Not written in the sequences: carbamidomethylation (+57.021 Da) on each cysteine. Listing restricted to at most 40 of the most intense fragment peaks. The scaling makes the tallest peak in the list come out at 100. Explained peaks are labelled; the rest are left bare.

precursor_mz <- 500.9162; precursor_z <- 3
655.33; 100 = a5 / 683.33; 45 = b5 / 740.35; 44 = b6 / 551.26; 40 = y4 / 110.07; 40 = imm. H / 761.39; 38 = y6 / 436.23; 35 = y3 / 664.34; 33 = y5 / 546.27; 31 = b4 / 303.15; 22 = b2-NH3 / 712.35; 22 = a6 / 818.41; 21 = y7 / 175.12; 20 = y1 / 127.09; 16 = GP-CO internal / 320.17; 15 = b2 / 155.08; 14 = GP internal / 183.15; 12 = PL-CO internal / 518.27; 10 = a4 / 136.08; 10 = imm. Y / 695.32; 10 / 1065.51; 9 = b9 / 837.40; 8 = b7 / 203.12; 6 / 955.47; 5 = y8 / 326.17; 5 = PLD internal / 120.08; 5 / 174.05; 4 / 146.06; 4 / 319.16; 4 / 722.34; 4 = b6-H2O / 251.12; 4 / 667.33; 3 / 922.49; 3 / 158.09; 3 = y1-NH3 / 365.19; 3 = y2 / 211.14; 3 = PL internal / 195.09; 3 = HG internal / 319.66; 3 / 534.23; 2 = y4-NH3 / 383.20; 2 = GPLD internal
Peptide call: YRPEHGPLDAW[Trp->Kynurenin]R (prob. 0.90)
Elemental formula: C67H97N21O19
Precursor mass error: -0.1 ppm
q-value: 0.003
Neutral mass: 1499.727 Da
Order not shown by the fragments: Y1-R2, P3-E4

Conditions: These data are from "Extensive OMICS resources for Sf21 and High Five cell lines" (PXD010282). Species listed for the study: Spodoptera frugiperda and Trichoplusia ni. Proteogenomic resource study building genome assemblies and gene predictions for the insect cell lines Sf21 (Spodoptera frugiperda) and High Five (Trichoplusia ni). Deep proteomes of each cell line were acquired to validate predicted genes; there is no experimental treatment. Sample conditions: strain: Sf21; material: cells; extract: tryptic peptides, high pH reversed-phase prefractionated; method: MaxQuant Andromeda peak list, HCD FTMS. Protein digestion was performed with trypsin. The peak lists were processed by MaxQuant, which moves fragments of known charge to their 1+ m/z.